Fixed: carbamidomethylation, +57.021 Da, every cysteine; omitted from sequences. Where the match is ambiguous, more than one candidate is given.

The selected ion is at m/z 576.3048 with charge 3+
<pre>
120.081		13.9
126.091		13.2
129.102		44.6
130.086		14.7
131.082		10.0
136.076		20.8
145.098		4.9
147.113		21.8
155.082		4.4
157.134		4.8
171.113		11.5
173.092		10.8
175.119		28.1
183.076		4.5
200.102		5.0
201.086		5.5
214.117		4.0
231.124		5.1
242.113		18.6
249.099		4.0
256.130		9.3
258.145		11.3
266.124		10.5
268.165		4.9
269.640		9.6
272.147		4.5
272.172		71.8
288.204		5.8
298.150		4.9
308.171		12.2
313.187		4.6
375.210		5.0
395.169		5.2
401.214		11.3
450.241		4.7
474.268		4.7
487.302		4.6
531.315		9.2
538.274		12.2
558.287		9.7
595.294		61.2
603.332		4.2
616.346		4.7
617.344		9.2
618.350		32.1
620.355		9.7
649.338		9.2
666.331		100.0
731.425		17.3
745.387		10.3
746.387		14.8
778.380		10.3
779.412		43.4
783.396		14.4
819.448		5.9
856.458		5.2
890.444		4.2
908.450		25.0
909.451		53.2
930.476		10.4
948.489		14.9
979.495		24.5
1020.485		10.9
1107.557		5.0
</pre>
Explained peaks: {"175.119": "y1 +R", "272.172": "y2 +P", "401.214": "y3 +E", "538.274": "y4 +H", "269.640": "y4++", "595.294": "y5 +G", "298.150": "y5++", "666.331": "y6 +A", "779.412": "y7 +I", "908.450": "y8 +E", "979.495": "y9 +A", "1107.557": "y10 +Q", "171.113": "b1 +(ac)-K", "308.171": "b2 +H", "620.355": "b5 +QAL", "819.448": "b7 +QA", "948.489": "b8 +E", "890.444": "y8-H2O", "930.476": "b8-H2O", "173.092": "internal-AE-CO", "183.076": "internal-AE-H2O", "200.102": "internal-QA", "201.086": "internal-AE", "266.124": "internal-HQ", "313.187": "internal-QAL", "395.169": "internal-AGHE"}
Assignment: (ac)-KHQALQAEIAGHEPR
Estimated confidence: more likely than not, 75%
Measured neutral mass: 1725.893 Da

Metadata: Sample: Mus musculus. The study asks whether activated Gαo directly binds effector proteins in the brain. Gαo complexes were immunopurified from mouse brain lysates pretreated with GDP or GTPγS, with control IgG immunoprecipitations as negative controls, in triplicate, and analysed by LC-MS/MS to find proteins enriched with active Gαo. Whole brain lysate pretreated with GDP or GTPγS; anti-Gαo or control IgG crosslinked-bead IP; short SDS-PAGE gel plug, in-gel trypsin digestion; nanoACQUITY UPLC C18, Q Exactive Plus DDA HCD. The sample: material: whole brain lysate immunoprecipitate; treatment: control IgG IP; extract: gel plug in-gel tryptic digest. enzyme=trypsin. How were the spectra acquired? On Q Exactive Plus, using HCD.